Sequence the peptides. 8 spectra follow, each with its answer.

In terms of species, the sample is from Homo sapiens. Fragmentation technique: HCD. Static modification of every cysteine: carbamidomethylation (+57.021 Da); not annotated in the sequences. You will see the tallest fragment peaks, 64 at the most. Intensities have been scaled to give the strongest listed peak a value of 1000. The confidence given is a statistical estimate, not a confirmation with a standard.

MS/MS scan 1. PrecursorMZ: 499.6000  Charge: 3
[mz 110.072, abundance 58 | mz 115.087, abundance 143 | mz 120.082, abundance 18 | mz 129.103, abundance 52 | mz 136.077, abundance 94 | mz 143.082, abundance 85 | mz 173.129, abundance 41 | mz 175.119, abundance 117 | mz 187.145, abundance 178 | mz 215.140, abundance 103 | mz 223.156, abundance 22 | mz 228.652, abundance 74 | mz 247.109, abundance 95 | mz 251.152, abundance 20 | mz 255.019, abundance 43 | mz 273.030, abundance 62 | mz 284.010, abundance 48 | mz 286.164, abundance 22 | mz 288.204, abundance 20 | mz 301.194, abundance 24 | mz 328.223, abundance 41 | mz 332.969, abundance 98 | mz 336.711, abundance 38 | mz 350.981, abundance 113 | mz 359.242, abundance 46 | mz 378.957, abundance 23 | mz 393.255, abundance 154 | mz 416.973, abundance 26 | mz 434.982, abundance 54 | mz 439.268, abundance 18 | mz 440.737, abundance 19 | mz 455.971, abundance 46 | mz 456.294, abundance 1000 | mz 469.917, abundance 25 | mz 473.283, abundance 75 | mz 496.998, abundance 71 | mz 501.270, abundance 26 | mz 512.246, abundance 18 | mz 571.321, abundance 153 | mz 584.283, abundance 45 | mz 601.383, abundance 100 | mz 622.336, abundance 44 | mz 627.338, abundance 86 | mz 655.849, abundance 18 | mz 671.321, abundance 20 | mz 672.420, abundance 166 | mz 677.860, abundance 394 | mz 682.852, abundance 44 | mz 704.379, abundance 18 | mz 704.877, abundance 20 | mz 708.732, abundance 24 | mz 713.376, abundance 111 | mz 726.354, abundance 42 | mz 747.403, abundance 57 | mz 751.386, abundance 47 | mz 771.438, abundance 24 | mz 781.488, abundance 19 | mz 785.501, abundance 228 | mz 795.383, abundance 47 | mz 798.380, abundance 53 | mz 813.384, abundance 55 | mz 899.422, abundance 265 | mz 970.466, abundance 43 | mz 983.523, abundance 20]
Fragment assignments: 175.119 y1, 288.204 y2, 359.242 y3, 456.294 y4, 228.652 y4^2+, 571.321 y5, 286.164 y5^2+, 771.438 y7, 983.523 y9, 627.338 y11^2+, 677.860 y12^2+, 713.376 y13^2+, 143.082 b2, 726.354 b7, 813.384 b8, 439.268 y4-17, 704.379 y13-18^2+, 795.383 b8-18, 512.246 b10-18^2+, 115.087 a2, 704.877 y13-18^2+ M+1
Possible identities: {"AATNRPN[+0.9840]SIDPALR": "fairly confident, 90%", "AATN[+0.9840]RPNSIDPALR": "doubtful, 10%"}
These differ only in where the modification sits.
Mass error: +2.6 ppm
Bond coverage: 11 of 13
Protein's organism: Homo sapiens

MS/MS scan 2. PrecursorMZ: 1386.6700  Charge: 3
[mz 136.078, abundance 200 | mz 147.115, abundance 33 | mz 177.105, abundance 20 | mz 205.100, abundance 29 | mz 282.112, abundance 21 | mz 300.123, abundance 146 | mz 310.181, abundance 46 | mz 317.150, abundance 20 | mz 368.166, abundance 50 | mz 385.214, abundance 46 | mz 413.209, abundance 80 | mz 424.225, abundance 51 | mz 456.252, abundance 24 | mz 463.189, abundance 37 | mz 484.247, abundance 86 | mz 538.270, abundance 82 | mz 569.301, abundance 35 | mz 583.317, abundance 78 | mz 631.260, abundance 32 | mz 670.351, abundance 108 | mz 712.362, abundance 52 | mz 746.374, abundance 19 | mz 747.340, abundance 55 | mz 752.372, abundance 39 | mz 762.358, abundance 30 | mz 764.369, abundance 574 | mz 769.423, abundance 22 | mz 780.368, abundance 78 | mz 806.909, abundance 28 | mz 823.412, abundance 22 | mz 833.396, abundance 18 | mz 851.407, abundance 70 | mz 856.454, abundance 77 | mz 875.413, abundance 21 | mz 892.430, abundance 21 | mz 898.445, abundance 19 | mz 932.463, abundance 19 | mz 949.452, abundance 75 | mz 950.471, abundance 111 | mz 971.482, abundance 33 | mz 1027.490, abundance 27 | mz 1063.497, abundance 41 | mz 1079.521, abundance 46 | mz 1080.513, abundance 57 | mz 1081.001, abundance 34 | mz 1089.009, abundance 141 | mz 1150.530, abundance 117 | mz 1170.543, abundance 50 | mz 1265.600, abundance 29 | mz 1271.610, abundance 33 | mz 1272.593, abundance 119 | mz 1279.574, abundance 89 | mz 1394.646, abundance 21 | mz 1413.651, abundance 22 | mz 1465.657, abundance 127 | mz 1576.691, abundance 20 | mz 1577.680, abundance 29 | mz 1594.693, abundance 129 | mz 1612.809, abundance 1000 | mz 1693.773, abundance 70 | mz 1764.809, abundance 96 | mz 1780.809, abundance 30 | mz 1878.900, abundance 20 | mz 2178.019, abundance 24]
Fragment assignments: 147.115 y1, 310.181 y2, 424.225 y3, 538.270 y4, 764.369 y6, 892.430 y7, 949.452 y8, 1063.497 y9, 1150.530 y10, 1279.574 y11, 1465.657 y12, 1594.693 y13, 1693.773 y14, 1764.809 y15, 1089.009 y19^2+, 1170.543 y20^2+, 1272.593 y22^2+, 747.340 y6-17, 1576.691 y13-18, 1577.680 y13-17, 569.301 b5-17, 177.105 internal GF-28, 205.100 internal GF, 282.112 internal PSD-18, 300.123 internal PSD, 368.166 internal GFY, 413.209 internal PSDI, 463.189 internal YPSD, 484.247 internal PSDIA, 583.317 internal PSDIAV, 136.078 imm. Y
Possible identities: {"ELTKNQVSLTCLVKGFYPSDIAVEWESNGQPENNYK": "fairly confident, 90%"}
Mass error: -4.1 ppm
Bond coverage: 17 of 35

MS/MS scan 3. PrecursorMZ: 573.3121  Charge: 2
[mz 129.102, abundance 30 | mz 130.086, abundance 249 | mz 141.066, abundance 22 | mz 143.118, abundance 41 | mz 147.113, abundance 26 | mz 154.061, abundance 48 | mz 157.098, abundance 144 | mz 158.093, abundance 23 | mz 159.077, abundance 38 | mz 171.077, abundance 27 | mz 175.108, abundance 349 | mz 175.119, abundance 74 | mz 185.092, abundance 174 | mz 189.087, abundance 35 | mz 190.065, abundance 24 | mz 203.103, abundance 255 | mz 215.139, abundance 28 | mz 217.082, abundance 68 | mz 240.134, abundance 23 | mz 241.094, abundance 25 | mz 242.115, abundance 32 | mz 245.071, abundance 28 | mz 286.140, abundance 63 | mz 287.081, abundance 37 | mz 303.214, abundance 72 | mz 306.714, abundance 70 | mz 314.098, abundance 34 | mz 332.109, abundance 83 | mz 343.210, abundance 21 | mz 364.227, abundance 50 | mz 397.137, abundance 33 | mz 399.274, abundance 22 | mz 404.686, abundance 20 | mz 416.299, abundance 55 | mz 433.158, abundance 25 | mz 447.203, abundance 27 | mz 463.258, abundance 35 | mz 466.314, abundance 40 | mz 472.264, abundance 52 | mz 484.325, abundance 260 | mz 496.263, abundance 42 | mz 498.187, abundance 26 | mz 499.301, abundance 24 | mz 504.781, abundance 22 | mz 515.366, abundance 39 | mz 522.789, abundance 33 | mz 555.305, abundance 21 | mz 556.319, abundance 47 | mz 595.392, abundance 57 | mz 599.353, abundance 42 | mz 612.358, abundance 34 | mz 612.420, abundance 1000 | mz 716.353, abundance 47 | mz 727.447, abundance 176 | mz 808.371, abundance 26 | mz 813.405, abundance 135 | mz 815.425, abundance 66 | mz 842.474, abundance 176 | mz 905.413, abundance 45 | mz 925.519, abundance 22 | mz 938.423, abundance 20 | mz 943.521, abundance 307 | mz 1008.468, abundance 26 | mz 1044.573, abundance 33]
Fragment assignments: 147.113 y1, 303.214 y2, 416.299 y3, 515.366 y4, 612.420 y5, 306.714 y5^2+, 727.447 y6, 364.227 y6^2+, 842.474 y7, 943.521 y8, 472.264 y8^2+, 1044.573 y9, 522.789 y9^2+, 203.103 b2, 129.102 y1-18, 130.086 y1-17, 399.274 y3-17, 595.392 y5-17, 925.519 y8-18, 463.258 y8-18^2+, 185.092 b2-18, 286.140 b3-18, 175.108 a2, 189.087 internal TD-28, 217.082 internal TD, 314.098 internal TDD-18, 332.109 internal TDD, 433.158 internal TTDD, 466.314 internal PVIR
Possible identities: {"TTTDDPVIRK": "confident, 99%"}
Mass error: +0.7 ppm
Bond coverage: 9 of 9
Protein's organism: Homo sapiens

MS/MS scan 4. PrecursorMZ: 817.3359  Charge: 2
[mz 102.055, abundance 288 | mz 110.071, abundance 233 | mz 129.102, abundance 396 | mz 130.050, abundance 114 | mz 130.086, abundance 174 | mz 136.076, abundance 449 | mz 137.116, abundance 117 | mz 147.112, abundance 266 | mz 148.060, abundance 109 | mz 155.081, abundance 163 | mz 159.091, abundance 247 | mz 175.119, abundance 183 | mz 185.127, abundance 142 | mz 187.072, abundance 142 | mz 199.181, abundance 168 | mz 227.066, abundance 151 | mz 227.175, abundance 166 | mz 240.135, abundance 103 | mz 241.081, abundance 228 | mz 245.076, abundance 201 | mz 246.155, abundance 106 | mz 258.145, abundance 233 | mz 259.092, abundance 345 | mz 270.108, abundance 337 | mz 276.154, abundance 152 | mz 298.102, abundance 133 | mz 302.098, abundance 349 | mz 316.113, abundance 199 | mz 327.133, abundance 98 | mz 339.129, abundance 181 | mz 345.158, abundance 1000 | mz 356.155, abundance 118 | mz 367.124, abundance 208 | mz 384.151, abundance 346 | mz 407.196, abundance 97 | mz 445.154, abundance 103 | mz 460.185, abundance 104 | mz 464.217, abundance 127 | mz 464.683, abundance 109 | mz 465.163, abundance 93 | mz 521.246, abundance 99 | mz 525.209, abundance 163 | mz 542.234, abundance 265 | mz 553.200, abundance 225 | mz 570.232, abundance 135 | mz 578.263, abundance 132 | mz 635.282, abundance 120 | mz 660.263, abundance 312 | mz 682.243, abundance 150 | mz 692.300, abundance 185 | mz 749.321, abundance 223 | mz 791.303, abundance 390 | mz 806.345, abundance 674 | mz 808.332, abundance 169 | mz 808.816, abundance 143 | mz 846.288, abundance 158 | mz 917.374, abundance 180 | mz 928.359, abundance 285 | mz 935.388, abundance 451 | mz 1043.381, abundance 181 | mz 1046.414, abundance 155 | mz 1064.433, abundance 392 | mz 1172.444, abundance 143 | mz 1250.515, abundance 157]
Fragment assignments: 147.112 y1, 276.154 y2, 407.196 y3, 464.217 y4, 521.246 y5, 578.263 y6, 635.282 y7, 692.300 y8, 749.321 y9, 806.345 y10, 935.388 y11, 1064.433 y12, 1250.515 y13, 155.081 b2, 270.108 b3, 384.151 b4, 570.232 b5, 129.102 y1-18, 130.086 y1-17, 258.145 y2-18, 917.374 y11-18, 1046.414 y12-18, 367.124 b4-17, 553.200 b5-17, 682.243 b6-17, 356.155 a4, 542.234 a5, 808.332 precursor-18^2+, 808.816 precursor-17^2+, 187.072 internal EG, 241.081 internal EE-18, 259.092 internal EE, 298.102 internal EEG-18, 316.113 internal EEG, 102.055 imm. E, 159.091 imm. W
Possible identities: {"PGDNWEEGGGGGGGMEK": "confident, 99%"}
Mass error: +6.0 ppm
Bond coverage: 15 of 16
Protein's organism: Homo sapiens

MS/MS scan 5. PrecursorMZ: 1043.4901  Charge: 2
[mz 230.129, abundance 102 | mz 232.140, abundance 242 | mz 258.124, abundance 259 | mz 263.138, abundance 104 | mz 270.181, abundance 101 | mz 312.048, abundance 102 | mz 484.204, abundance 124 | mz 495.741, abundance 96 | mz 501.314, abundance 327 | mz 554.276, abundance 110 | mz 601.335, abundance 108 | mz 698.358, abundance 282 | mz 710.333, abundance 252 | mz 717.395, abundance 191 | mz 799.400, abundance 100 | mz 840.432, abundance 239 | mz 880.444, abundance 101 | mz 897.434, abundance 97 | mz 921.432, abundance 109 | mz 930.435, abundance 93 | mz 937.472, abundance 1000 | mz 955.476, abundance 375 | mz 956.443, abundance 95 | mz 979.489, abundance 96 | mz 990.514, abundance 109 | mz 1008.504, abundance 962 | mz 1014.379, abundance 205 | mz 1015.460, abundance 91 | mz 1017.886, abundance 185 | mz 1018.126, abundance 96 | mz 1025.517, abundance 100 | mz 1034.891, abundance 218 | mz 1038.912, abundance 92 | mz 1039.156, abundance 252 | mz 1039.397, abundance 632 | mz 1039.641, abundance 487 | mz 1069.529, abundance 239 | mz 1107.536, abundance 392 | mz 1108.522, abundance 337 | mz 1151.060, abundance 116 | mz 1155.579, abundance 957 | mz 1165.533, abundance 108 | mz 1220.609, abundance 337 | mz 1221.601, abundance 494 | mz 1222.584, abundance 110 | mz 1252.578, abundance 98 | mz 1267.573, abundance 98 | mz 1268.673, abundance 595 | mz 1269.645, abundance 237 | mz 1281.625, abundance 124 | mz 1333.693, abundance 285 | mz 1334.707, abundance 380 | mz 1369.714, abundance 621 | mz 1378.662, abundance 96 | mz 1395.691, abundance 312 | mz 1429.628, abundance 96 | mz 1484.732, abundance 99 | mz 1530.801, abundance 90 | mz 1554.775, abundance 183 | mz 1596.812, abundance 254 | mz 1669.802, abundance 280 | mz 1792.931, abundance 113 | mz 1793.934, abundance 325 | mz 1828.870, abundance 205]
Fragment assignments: 501.314 y4, 717.395 y6, 880.444 y7, 937.472 y8, 1008.504 y9, 1155.579 y10, 1268.673 y11, 1369.714 y12, 1554.775 y14, 1669.802 y15, 258.124 b2, 930.435 b9, 990.514 y9-18, 230.129 a2
Possible identities: {"AWSADGQTLFAGYTDNLVR selected as M+1": "fairly confident, 90%"}
Bond coverage: 11 of 18
Protein's organism: Homo sapiens

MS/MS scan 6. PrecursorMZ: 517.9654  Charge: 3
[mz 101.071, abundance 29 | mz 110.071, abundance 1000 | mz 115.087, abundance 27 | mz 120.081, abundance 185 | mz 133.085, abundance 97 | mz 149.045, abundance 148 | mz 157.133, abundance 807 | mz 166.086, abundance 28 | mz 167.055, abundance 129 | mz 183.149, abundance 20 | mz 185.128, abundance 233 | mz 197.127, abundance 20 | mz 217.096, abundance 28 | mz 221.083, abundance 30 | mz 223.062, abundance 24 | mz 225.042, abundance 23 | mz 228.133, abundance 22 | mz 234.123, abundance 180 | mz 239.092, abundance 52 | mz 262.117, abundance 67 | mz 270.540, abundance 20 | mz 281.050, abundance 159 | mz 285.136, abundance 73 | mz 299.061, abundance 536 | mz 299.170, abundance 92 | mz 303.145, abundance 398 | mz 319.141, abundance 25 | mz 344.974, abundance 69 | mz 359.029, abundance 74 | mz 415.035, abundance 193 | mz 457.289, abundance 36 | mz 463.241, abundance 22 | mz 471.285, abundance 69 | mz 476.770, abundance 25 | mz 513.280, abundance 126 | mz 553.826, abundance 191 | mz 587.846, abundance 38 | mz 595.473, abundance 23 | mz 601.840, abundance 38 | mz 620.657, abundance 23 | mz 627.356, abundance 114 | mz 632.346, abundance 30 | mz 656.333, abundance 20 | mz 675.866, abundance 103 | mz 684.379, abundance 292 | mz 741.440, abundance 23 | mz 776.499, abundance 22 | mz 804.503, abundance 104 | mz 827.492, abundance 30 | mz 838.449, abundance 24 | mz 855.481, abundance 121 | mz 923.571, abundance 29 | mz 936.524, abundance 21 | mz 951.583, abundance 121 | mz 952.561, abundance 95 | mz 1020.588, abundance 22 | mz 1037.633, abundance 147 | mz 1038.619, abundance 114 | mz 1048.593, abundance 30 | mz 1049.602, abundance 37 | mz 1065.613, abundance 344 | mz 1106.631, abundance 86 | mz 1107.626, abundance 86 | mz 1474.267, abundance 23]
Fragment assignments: 166.086 y1, 303.145 y2, 513.280 y4, 936.524 y8, 1106.631 y10, 553.826 y10^2+, 627.356 y11^2+, 684.379 y12^2+, 185.128 b2, 299.170 b3, 285.136 y2-18, 675.866 y12-17^2+, 656.333 b7-17, 157.133 a2, 228.133 internal LN, 234.123 internal NF-28, 262.117 internal NF, 319.141 internal NFG, 110.071 imm. H, 120.081 imm. F, 1107.626 y10 M+1
Possible identities: {"ALNFGLGRPLPLHF": "confident, 99%"}
Mass error: +1.4 ppm
Bond coverage: 7 of 13
Protein's organism: Homo sapiens

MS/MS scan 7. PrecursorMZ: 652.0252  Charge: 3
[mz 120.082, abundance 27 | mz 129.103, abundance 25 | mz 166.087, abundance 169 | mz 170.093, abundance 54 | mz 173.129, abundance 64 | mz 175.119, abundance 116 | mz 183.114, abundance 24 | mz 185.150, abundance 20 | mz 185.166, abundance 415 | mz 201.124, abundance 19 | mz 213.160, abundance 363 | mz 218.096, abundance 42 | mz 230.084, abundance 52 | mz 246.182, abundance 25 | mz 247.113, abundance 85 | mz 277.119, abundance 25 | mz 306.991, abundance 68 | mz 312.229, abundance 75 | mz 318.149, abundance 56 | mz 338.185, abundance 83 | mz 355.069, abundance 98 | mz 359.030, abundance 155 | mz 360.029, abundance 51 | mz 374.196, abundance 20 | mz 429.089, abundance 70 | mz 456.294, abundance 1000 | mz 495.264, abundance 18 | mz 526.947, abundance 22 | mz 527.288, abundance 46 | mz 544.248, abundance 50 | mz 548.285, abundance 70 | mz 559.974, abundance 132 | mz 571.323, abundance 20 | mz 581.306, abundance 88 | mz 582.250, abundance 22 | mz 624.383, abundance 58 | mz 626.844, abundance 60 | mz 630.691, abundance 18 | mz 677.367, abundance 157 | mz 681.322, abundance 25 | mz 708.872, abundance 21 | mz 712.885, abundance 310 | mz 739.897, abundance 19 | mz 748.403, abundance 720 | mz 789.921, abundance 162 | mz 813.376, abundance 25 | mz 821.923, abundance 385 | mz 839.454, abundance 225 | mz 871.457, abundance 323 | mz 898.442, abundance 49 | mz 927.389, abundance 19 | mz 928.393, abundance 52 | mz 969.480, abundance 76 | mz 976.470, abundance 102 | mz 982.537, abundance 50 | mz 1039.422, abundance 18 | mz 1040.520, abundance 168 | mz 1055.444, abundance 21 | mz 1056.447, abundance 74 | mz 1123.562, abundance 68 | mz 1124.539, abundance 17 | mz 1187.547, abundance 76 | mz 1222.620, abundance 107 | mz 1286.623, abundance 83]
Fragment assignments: 175.119 y1, 456.294 y4, 571.323 y5, 982.537 y9, 626.844 y11^2+, 677.367 y12^2+, 712.885 y13^2+, 748.403 y14^2+, 821.923 y15^2+, 548.285 y15^3+, 871.457 y16^2+, 581.306 y16^3+, 213.160 b2, 312.229 b3, 739.897 y14-17^2+, 789.921 y15-64^2+, 839.454 y16-64^2+, 185.166 a2, 630.691 precursor-64^3+, 173.129 internal SI-28, 183.114 internal SI-18, 201.124 internal SI, 247.113 internal VM[+15.9949], 318.149 internal VM[+15.9949]A
Possible identities: {"VIVM[+15.9949]AATNRPNSIDPALR": "confident, 99%"}
Mass error: +3.7 ppm
Bond coverage: 10 of 17
Protein's organism: Homo sapiens

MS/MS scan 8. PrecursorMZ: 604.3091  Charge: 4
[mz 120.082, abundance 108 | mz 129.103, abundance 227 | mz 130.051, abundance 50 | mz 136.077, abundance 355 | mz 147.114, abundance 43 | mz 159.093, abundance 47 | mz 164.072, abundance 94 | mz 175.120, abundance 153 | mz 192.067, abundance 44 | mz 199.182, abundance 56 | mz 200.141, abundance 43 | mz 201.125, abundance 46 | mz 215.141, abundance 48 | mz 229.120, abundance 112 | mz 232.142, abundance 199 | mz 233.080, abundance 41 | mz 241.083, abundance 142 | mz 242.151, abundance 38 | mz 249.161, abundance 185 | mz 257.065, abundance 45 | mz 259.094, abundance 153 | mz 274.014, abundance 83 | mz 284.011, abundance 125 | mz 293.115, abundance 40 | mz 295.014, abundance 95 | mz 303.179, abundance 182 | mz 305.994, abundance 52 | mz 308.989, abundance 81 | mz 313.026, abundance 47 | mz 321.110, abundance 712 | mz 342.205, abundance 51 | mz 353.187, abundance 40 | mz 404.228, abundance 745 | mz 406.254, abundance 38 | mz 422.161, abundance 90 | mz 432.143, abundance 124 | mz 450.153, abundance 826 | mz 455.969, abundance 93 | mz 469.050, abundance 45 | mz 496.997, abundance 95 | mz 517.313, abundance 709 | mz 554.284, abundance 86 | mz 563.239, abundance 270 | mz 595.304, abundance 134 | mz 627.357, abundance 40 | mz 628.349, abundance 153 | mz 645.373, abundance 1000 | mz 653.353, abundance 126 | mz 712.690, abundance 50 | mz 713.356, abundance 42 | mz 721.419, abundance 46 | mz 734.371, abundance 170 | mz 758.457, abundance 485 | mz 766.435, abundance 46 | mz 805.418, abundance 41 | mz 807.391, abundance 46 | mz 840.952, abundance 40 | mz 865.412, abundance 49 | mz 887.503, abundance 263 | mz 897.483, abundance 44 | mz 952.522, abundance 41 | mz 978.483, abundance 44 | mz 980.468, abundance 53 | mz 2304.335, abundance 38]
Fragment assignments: 175.120 y1, 232.142 y2, 303.179 y3, 404.228 y4, 517.313 y5, 645.373 y6, 758.457 y7, 887.503 y8, 200.141 b2, 627.357 y6-18, 628.349 y6-17, 805.418 precursor^3+, 201.125 internal SL, 215.141 internal IT, 241.083 internal EE-18, 242.151 internal LQ, 259.094 internal EE, 293.115 internal YE, 422.161 internal YEE, 136.077 imm. Y
Possible identities: {"KAEAESLYQSKYEELQITAGR": "fairly confident, 90%"}
Mass error: -2.2 ppm
Bond coverage: 9 of 20
Protein's organism: Homo sapiens